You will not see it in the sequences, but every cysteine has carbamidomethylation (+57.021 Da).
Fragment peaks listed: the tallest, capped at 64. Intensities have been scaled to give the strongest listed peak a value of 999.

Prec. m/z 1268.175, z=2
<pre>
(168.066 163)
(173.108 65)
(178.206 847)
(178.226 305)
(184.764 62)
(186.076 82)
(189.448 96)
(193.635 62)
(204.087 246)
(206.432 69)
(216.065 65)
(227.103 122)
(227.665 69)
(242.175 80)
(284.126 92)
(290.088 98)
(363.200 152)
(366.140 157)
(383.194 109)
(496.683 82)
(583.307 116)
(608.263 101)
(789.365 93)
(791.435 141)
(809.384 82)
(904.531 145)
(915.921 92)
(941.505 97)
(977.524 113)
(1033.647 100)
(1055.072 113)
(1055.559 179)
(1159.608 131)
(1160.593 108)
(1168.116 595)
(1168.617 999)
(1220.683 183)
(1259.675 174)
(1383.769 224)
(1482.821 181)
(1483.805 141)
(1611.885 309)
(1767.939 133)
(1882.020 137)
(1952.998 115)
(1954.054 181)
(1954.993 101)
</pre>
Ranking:
  SLPEGVANGVEVYSTKINSKVTSR [99%]
Mods: none
Elemental formula: C109H183N31O38
Share of listed intensity explained: 50%
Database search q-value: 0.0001
Organism: Macaca mulatta
Neutral mass: 2534.335 Da
Marked peaks: 363.200 = y3 +TSR; 791.435 = y7; 904.531 = y8 +I; 1220.683 = y11 +STK; 1383.769 = y12 +Y; 1482.821 = y13 +V; 1611.885 = y14 +E; 1767.939 = y16 +GV; 1882.020 = y17 +N; 941.505 = y17(2+); 1055.072 = y20(2+) +GVA; 1168.116 = y22(2+) +PE; 583.307 = b6; 1159.608 = y22-17(2+); 1259.675 = prec-17(2+); 284.126 = int(PEG); 383.194 = int(PEGV); 1168.617 = y22(2+) 13C

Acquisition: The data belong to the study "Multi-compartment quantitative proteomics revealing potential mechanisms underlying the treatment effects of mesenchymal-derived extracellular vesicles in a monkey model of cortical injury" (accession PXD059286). Species sampled: Macaca mulatta. Conditions of this sample: material: depleted plasma; health: cortical injury of primary motor cortex; time: 14 days after injury (before second infusion). Digestion enzyme: trypsin. Instrument: Orbitrap Fusion Lumos; fragmentation: HCD.